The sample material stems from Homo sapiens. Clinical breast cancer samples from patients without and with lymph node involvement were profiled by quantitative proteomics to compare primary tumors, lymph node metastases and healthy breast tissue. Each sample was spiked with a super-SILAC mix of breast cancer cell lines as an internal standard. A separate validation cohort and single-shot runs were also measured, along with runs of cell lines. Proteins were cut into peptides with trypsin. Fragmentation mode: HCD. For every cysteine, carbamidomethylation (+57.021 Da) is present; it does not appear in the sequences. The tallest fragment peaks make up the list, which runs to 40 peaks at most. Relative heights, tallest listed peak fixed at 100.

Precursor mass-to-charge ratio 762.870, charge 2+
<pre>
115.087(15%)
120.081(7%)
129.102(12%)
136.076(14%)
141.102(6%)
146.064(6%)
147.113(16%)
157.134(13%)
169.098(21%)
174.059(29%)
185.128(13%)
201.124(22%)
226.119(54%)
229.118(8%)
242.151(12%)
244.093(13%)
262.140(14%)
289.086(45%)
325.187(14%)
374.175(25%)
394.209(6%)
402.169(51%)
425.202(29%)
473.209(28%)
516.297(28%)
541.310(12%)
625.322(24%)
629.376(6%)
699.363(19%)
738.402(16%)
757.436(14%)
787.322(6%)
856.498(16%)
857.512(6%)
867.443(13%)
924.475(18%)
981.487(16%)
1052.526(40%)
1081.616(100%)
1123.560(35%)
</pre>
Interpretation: (ac)-MDLAANEISIYDK
How sure: 99%
Modified residues: acetylation on the N-terminus
Chemical formula: C66H105N15O24S
Calculated mass: 1523.7178 Da
Explained intensity: 58%
Cleavages seen: 11 of 12
From protein: Bombesin receptor-activated protein C6orf89 (C6orf89, Q6UWU4)
Position in protein: 1-13
Species: Homo sapiens
Observed mass: 1523.725 Da
Order taken from the database: S9-I10
Annotated peaks: y1 = 147.113 | y2 = 262.140 | y3 = 425.202 | y5 = 625.322 | y6 = 738.402 | y7 = 867.443 | y8 = 981.487 | y9 = 1052.526 | y10 = 1123.560 | b1 = 174.059 | b2 = 289.086 | b3 = 402.169 | b4 = 473.209 | b7 = 787.322 | y1-H2O = 129.102 | a1 = 146.064 | a3 = 374.175 | int. LA-CO = 157.134 | int. LA = 185.128 | int. IS = 201.124 | int. DL = 229.118 | int. NE = 244.093 | imm(Y) = 136.076